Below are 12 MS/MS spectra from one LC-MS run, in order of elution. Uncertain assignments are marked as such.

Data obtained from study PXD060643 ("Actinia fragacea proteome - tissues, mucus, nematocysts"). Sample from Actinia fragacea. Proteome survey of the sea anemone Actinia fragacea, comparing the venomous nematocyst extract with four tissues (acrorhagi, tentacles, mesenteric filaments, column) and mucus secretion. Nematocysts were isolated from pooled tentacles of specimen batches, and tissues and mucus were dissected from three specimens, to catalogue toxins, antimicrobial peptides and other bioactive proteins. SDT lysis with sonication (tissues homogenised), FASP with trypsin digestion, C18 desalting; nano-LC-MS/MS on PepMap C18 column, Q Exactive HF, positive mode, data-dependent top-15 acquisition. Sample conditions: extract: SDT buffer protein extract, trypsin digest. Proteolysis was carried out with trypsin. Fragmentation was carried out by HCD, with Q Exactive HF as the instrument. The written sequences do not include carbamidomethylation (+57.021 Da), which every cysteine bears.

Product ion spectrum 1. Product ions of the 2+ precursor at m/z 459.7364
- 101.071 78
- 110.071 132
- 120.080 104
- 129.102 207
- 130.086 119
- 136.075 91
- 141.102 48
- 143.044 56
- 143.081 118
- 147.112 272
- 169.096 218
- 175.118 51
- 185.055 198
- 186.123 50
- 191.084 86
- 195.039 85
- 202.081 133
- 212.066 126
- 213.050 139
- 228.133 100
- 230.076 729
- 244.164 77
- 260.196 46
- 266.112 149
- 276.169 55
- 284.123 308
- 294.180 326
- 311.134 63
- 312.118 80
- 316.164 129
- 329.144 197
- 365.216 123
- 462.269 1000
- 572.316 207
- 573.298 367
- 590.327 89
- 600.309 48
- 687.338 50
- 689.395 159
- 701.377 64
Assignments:
147.112,y1+
294.180,y2+
365.216,y3+
462.269,y4+
590.327,y5+
689.395,y6+
230.076,b2+
329.144,b3+
129.102,y1-H2O+
130.086,y1-NH3+
276.169,y2-H2O+
573.298,y5-NH3+
212.066,b2-H2O+
213.050,b2-NH3+
311.134,b3-H2O+
312.118,b3-NH3+
202.081,a2+
141.102,int(PA-CO)
169.096,int(PA)
228.133,int(VQ)
316.164,int(PAF)
101.071,immonium Q
120.080,immonium F
Top candidate: DNVQPAFK [almost certain, 99%]

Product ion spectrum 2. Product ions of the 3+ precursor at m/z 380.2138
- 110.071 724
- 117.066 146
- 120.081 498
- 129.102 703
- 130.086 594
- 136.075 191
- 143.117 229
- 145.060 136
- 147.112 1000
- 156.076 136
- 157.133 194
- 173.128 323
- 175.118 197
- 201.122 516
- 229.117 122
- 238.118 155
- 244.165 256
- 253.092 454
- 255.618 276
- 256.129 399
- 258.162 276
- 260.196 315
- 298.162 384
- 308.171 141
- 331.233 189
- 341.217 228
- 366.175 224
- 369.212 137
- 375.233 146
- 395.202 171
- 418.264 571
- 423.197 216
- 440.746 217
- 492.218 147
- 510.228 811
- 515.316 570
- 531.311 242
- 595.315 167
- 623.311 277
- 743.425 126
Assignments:
147.112,y1+
260.196,y2+
331.233,y3+
418.264,y4+
515.316,y5+
258.162,y5++
743.425,y7+
440.746,y8++
145.060,b2+
395.202,b4+
510.228,b5+
255.618,b5++
623.311,b6+
129.102,y1-H2O+
130.086,y1-NH3+
201.122,y4-NH3++
492.218,b5-H2O+
117.066,a2+
595.315,a6+
229.117,int(DL)
238.118,int(PSA-H2O)
253.092,int(HD)
256.129,int(PSA)
308.171,int(GIH)
366.175,int(IHD)
369.212,int(LPSA)
423.197,int(GIHD)
110.071,immonium H
Top candidate: SGIHDLPSAIK picked at isotope +1 [almost certain, 99%]

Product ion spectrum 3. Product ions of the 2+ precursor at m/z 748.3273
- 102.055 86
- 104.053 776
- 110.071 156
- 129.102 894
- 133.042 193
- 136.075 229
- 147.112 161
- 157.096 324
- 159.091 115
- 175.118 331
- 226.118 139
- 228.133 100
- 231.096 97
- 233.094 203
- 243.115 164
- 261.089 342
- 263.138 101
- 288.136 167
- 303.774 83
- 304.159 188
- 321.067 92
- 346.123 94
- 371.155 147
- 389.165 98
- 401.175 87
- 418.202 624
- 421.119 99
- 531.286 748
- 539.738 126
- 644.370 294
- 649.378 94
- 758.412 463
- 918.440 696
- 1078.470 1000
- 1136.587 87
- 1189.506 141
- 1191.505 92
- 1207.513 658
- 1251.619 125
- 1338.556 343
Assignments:
175.118,y1+
304.159,y2+
418.202,y3+
531.286,y4+
644.370,y5+
758.412,y6+
918.440,y7+
1078.470,y8+
539.738,y8++
1207.513,y9+
1338.556,y10+
157.096,b2+
288.136,b3+
401.175,y3-NH3+
1189.506,y9-H2O+
129.102,a2+
228.133,int(NL)
233.094,int(ME-CO)
261.089,int(ME)
321.067,int(CC)
421.119,int(MEC)
102.055,immonium E
104.053,immonium M
133.042,immonium C(cam)
Top candidate: GVMECCNLLNER picked at isotope +1 [almost certain, 99%]

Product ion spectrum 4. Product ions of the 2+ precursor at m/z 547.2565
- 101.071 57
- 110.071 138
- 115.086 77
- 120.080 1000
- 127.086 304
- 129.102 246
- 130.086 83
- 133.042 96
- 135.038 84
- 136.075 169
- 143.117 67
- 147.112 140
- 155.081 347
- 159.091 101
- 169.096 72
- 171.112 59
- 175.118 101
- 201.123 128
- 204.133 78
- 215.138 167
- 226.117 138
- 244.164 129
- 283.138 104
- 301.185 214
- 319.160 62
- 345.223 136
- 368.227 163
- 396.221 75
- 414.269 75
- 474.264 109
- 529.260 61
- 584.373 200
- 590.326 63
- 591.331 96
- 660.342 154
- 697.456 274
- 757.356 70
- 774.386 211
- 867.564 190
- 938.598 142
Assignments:
175.118,y1+
345.223,y3+
474.264,y4+
660.342,y5+
774.386,y6+
757.356,y6-NH3+
120.080,immonium F
159.091,immonium W
Top candidate: DGFNWEGLR [almost certain, 99%]

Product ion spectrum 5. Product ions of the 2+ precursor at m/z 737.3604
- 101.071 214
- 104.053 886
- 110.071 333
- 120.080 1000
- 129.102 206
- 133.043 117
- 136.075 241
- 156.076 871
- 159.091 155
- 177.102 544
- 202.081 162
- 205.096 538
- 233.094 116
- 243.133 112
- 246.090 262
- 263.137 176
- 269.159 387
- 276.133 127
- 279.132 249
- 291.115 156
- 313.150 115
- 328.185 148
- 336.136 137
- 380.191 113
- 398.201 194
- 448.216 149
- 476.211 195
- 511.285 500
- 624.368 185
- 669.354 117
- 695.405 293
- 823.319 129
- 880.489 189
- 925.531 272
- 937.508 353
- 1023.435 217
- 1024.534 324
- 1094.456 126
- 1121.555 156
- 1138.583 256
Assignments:
156.076,y1+
269.159,y2+
398.201,y3+
511.285,y4+
624.368,y5+
695.405,y6+
880.489,y8+
937.508,y9+
1024.534,y10+
1138.583,y11+
205.096,b2+
336.136,b3+
380.191,y3-H2O+
1121.555,y11-NH3+
177.102,a2+
202.081,int(NS)
243.133,int(LE)
246.090,int(MN)
101.071,immonium Q
104.053,immonium M
110.071,immonium H
120.080,immonium F
Top candidate: GFMNSGGQAILEIH [almost certain, 99%]

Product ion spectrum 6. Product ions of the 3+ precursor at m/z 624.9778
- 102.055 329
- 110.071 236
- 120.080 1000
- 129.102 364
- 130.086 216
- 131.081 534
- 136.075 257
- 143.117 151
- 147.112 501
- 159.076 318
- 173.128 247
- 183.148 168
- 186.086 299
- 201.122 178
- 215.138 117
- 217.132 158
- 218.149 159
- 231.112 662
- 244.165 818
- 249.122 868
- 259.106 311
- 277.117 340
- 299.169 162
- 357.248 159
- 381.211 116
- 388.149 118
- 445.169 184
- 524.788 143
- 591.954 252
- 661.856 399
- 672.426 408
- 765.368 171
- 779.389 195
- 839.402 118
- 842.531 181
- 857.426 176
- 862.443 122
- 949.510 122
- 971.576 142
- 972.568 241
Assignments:
147.112,y1+
779.389,y6+
765.368,y12++
591.954,y14+++
129.102,y1-H2O+
130.086,y1-NH3+
102.055,immonium E
110.071,immonium H
120.080,immonium F
Top candidate: VPFHEFSHLLQDFEK [about even, 60%]

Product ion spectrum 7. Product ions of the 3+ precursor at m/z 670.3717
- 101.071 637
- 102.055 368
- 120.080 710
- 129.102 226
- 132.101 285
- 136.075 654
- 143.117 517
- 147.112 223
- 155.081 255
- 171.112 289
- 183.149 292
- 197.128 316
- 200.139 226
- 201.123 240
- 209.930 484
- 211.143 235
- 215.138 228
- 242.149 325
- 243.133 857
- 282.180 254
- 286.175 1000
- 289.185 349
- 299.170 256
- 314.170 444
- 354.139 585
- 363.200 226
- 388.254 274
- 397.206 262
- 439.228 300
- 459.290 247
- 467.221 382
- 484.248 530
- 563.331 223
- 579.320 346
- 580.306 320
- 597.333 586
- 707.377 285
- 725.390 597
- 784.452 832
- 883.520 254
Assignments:
147.112,y1+
289.185,y3+
388.254,y4+
459.290,y5+
784.452,y8+
883.520,y9+
484.248,b4+
597.333,b5+
725.390,b6+
129.102,y1-H2O+
200.139,y2-H2O+
201.123,y2-NH3+
354.139,b3-NH3+
467.221,b4-NH3+
579.320,b5-H2O+
580.306,b5-NH3+
707.377,b6-H2O+
101.071,a1+
143.117,int(AV-CO)
171.112,int(AV)
183.149,int(PL-CO)
211.143,int(PL)
242.149,int(IQ)
282.180,int(PLA)
397.206,int(DPLA)
Top candidate: QQNLIQISSNVDPLAVAAK [almost certain, 99%]

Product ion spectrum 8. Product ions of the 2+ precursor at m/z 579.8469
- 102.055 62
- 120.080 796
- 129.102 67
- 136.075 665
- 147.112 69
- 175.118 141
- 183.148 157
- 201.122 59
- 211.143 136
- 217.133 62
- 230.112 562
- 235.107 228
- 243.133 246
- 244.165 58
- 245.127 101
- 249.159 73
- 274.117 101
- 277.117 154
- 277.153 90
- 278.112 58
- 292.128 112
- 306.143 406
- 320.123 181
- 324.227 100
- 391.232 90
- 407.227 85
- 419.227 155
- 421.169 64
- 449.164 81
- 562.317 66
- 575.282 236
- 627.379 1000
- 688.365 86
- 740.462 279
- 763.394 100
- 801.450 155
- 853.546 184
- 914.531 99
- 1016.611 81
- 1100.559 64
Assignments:
175.118,y1+
627.379,y5+
740.462,y6+
853.546,y7+
1016.611,y8+
306.143,b3+
419.227,b4+
391.232,a4+
324.227,int(LIP)
102.055,immonium E
136.075,immonium Y
Top candidate: AAYLIPLLER [almost certain, 99%]

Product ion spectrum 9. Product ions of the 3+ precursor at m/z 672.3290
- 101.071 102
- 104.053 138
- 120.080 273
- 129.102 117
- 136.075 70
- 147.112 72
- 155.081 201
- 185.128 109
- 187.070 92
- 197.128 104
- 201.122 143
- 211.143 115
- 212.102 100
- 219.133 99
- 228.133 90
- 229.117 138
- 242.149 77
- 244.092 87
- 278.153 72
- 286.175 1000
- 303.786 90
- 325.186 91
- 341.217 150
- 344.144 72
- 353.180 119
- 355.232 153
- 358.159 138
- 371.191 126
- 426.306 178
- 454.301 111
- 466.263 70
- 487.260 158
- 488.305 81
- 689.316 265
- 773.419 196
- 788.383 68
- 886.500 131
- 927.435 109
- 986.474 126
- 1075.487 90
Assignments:
487.260,y4+
689.316,y6+
788.383,y7+
1075.487,y10+
187.070,b2+
101.071,immonium Q
Top candidate: DAVQALNNLADTVSDTPNR picked at isotope +1 [about even, 40%]; else DAVQALN(+0.98)NLADTVSDTPNR [less likely, 25%]; else DAVQALNN(+0.98)LADTVSDTPNR [less likely, 20%]
A deamidated peptide is hard to tell from a heavier isotope of the unmodified one.

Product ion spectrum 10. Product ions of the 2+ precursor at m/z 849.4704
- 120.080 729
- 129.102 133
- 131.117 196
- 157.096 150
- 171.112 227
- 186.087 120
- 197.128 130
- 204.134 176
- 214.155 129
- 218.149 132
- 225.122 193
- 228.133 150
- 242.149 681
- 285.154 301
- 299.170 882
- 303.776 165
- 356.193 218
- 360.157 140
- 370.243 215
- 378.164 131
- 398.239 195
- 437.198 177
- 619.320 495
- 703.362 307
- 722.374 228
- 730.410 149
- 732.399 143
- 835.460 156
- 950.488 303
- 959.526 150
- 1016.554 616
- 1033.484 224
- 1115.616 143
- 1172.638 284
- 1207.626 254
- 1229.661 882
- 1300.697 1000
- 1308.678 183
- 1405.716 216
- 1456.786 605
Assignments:
218.149,y2+
619.320,y5+
732.399,y6+
959.526,y8+
1016.554,y9+
1115.616,y10+
1172.638,y11+
1229.661,y12+
1300.697,y13+
1456.786,y15+
242.149,b2+
299.170,b3+
398.239,b4+
129.102,y1-H2O+
225.122,b2-NH3+
722.374,b9-NH3+
214.155,a2+
370.243,a4+
157.096,int(GV)
171.112,int(VA)
186.087,int(QG)
228.133,int(NL)
285.154,int(QGV)
356.193,int(QGVA)
Top candidate: IQGVAGGVGNLLCQLAK [almost certain, 99%]

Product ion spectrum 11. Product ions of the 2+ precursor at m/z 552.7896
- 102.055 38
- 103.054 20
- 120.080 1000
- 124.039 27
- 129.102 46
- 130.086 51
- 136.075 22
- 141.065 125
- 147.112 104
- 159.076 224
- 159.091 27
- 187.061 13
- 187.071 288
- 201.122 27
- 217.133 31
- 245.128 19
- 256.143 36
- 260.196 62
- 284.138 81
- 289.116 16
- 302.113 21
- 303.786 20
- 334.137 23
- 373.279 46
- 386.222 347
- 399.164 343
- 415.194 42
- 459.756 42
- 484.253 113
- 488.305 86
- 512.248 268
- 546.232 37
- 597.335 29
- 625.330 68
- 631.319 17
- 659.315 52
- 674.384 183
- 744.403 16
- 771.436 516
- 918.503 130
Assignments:
147.112,y1+
260.196,y2+
373.279,y3+
488.305,y4+
674.384,y5+
771.436,y6+
386.222,y6++
918.503,y7+
459.756,y7++
187.071,b2+
334.137,b3+
129.102,y1-H2O+
130.086,y1-NH3+
159.076,a2+
217.133,int(FP-CO)
245.128,int(FP)
256.143,int(PW-CO)
284.138,int(PW)
302.113,int(WD)
399.164,int(PWD)
415.194,int(WDI)
512.248,int(PWDI)
546.232,int(FPWD)
625.330,int(PWDII)
102.055,immonium E
120.080,immonium F
159.091,immonium W
Top candidate: GEFPWDIIK [almost certain, 99%]

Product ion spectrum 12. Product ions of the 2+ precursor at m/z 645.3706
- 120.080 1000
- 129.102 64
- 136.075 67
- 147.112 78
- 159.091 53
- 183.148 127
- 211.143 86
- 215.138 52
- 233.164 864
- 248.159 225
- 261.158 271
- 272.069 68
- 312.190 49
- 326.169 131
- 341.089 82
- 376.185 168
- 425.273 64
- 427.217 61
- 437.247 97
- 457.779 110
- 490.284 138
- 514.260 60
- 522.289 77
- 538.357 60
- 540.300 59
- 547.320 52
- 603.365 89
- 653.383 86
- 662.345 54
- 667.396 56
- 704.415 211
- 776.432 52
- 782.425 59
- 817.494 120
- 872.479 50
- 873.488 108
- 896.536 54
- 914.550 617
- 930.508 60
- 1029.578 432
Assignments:
147.112,y1+
248.159,y2+
490.284,y4+
603.365,y5+
704.415,y6+
817.494,y7+
914.550,y8+
457.779,y8++
1029.578,y9+
261.158,b2+
376.185,b3+
129.102,y1-H2O+
896.536,y8-H2O+
233.164,a2+
183.148,int(PL-CO)
211.143,int(PL)
215.138,int(LT)
312.190,int(PLT)
326.169,int(LDP)
425.273,int(PLTL)
427.217,int(DPLT)
538.357,int(PLTLL)
667.396,int(PLTLLE)
120.080,immonium F
Top candidate: FLDPLTLLETK [almost certain, 99%]